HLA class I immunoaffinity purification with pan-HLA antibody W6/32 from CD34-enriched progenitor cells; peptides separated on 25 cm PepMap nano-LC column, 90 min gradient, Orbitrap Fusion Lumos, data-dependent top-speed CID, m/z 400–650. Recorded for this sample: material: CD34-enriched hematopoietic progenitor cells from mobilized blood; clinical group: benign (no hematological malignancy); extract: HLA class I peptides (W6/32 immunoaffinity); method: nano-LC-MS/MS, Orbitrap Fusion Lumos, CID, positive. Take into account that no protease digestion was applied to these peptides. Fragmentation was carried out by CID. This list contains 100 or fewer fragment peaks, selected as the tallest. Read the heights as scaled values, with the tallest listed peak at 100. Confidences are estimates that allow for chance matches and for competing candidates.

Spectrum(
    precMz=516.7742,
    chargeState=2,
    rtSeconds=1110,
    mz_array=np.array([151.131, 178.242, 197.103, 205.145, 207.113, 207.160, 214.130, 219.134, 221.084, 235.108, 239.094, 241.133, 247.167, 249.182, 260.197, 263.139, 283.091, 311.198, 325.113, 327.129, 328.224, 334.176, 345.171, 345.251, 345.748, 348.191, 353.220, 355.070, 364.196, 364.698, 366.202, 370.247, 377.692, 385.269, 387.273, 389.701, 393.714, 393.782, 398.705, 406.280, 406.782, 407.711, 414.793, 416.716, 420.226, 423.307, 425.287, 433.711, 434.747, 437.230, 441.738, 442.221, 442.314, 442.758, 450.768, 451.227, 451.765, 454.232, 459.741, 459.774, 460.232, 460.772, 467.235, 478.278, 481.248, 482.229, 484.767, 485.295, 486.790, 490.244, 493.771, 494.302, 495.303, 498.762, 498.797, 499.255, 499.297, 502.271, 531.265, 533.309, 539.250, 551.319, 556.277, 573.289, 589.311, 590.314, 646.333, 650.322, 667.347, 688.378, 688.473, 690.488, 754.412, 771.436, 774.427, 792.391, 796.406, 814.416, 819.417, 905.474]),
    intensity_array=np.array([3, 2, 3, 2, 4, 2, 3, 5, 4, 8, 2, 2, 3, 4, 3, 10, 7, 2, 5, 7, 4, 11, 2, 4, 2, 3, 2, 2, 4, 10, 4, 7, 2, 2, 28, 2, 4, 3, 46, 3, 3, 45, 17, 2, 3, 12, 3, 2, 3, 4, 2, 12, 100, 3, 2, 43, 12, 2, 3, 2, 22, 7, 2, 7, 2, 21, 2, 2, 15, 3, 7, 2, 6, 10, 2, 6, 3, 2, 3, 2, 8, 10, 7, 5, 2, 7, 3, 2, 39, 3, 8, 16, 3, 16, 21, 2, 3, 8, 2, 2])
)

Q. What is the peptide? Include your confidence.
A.
1) GRMHGKFSL 0.99

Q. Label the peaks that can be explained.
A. 398.705 [b7-H2O++]; 407.711 [b7++]; 451.227 [b8++]; 667.347 [b6]; 482.229 [b4]; 442.221 [b8-H2O++]; 334.176 [b6++]; 551.319 [y5]; 539.250 [b5]; 814.416 [b7]; 219.134 [y2]; 366.202 [y3]; 688.378 [y6]; 796.406 [b7-H2O]; 420.226 [int. GKFS]; 214.130 [b2]; 348.191 [y3-H2O]; 197.103 [b2-NH3]; 533.309 [y5-H2O]; 345.171 [b3]; 819.417 [y7]; 454.232 [a4]; 650.322 [b6-NH3]; 494.302 [y4]
Further peaks fit a co-eluting peptide: GRFEVGKKI (2+, m/z 517.31): 260.197 [y2]; 490.244 [b4]; 589.311 [b5]; 646.333 [b6]; 774.427 [b7]